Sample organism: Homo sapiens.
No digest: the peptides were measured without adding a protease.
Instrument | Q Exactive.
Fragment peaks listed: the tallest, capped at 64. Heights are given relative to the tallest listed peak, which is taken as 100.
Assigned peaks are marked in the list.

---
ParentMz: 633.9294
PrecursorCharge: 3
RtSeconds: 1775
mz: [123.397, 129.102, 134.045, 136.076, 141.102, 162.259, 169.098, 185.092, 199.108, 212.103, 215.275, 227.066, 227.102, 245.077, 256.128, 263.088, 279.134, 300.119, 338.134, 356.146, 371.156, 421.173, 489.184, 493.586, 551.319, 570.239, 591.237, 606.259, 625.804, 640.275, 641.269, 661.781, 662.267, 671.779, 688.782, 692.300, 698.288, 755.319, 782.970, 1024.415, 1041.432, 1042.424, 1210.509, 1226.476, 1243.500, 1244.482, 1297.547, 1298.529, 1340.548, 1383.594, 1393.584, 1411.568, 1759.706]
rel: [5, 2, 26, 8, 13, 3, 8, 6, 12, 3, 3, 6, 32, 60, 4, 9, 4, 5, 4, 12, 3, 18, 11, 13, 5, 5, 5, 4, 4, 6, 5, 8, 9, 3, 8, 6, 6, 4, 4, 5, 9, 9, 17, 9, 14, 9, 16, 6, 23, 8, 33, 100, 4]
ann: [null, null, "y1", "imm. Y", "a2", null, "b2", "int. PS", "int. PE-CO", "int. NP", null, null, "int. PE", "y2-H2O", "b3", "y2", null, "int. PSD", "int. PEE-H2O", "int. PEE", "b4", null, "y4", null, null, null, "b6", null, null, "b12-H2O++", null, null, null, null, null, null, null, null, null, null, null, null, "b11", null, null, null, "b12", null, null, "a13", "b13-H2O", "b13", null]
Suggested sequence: APSDGYYRGNESNPEED
Assignment confidence: firm, 99%
Molecular formula: C78H110N22O34 | Monoisotopic mass: 1898.7555 Da | Precursor error: +5.7 ppm | Organism: Homo sapiens | Measured neutral mass: 1898.766 Da | Order not shown by the fragments: A1-P2, G5-Y6, Y7-E11, P14-E15